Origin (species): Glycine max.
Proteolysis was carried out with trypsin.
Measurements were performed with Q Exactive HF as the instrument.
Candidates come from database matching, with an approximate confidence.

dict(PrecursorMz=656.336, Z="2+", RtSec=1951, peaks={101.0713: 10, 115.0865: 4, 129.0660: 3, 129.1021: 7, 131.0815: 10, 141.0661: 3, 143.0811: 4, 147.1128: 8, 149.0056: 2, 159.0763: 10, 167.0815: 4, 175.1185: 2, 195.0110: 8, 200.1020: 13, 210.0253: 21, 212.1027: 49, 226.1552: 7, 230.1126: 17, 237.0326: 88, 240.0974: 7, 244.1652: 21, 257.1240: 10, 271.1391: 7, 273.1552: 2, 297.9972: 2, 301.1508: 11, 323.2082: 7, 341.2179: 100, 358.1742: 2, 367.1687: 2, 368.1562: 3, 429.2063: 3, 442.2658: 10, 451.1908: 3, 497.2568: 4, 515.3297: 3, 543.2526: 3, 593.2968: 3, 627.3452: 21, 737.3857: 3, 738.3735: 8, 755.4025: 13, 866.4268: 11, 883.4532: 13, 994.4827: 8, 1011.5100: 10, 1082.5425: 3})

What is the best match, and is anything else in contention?
ASAAQQQGQTPPK
Confidence: 0.99
Other candidates: none in contention

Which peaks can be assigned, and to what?
101.07 (imm Q) | 115.09 (int AA-CO) | 129.10 (y_1-H2O) | 131.08 (a_2) | 141.07 (b_2-H2O) | 143.08 (int AA) | 147.11 (y_1) | 159.08 (b_2) | 200.10 (int AQ) | 212.10 (b_3-H2O) | 226.16 (y_2-H2O) | 230.11 (b_3) | 244.17 (y_2) | 257.12 (int QQ) | 271.14 (int AAQ) | 273.16 (a_4) | 301.15 (b_4) | 323.21 (y_3-H2O) | 341.22 (y_3) | 358.17 (int SAAQ) | 429.21 (b_5) | 442.27 (y_4) | 497.26 (y_9-H2O++) | 627.35 (y_6) | 737.39 (y_7-H2O) | 738.37 (y_7-NH3) | 755.40 (y_7) | 866.43 (y_8-NH3) | 883.45 (y_8) | 994.48 (y_9-NH3) | 1011.51 (y_9)

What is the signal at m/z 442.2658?
m/z 442.2658 is labelled y_4, which refers to the last 4 residues (TPPK), charge 1+.

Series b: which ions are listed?
b2, b3, b4 and b5.